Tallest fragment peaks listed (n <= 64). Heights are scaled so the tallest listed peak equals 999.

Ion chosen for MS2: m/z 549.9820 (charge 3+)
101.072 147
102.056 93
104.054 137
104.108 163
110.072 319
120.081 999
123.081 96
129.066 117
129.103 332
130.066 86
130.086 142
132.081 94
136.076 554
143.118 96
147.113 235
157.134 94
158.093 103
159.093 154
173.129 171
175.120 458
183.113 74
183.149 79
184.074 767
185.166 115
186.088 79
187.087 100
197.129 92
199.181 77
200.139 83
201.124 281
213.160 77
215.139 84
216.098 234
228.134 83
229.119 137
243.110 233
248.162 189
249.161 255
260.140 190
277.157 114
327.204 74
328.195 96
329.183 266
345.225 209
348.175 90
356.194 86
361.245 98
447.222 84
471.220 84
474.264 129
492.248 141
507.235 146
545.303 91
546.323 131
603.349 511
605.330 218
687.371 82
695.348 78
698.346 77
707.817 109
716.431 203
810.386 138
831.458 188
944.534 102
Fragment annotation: 136.076 imm. Y, 603.349 y_6, 129.103 y_1-H2O, 329.183 int. ITN, 249.161 a_2, 147.113 y_1, 243.110 int. GGQ, 605.330 b_5, 716.431 y_7, 248.162 y_2, 831.458 y_8, 101.072 imm. Q, 130.086 y_1-NH3, 492.248 b_4, 546.323 y_5, 277.157 b_2, 944.534 y_9, 361.245 y_3, 356.194 int. LGGQ, 228.134 int. LGG, 687.371 b_6-NH3, 327.204 int. NLV
Call: YITNLVLDLGGQITK (0.99)
Mods: none
Mass error: -0.1 ppm
Share of listed intensity explained: 39%
Protein match: NADH-ubiquinone oxidoreductase chain 5 (ndh-5, P05510)
Location: 600-614
Species: Neurospora crassa

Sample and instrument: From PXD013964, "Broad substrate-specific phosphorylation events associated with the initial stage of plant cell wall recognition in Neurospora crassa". Material from Neurospora crassa was analysed. The sample: strain: FGSC 2489; genotype: wild type; medium: Vogel's salts, pre-grown on 2% sucrose; treatment: D-xylose; dose: 2 mM; time: 2 minute. Digest: trypsin. Mass spectrometer used: Q Exactive.